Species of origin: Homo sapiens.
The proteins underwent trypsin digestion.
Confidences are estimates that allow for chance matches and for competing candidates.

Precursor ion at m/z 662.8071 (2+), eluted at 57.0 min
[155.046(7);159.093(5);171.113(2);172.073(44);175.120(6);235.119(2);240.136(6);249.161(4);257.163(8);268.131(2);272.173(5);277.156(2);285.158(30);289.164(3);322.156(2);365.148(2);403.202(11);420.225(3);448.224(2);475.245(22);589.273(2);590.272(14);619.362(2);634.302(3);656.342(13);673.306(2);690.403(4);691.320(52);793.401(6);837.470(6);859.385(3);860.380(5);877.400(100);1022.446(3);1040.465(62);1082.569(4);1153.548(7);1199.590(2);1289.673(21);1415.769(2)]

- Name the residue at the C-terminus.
  R, that is, arginine.

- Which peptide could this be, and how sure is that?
  - GNLYWTDWNR (99%)

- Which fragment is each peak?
  y1 175.120 | y2 289.164 | y3 475.245 | y4 590.272 | y5 691.320 | y6 877.400 | y7 1040.465 | y8 1153.548 | b2 172.073 | b3 285.158 | b4 448.224 | b5 634.302 | y5-18 673.306 | y6-18 859.385 | y6-17 860.380 | y7-18 1022.446 | b2-17 155.046 | b3-17 268.131 | a3 257.163 | a4 420.225 | int(LY-28) 249.161 | int(LY) 277.156 | imm W 159.093

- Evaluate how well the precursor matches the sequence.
  Referenced to the computed m/z of 662.8071, the error is 0.0 ppm.

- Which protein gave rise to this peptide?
  Nidogen-1 (NID1, P14543), residues 1076 to 1085; it is shared, with other genes numbering 1.

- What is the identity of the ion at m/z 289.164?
  m/z 289.164 is labelled y2, which refers to the last 2 residues (NR), charge 1+.

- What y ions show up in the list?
  y1, y2, y3, y4, y5, y6, y7 and y8.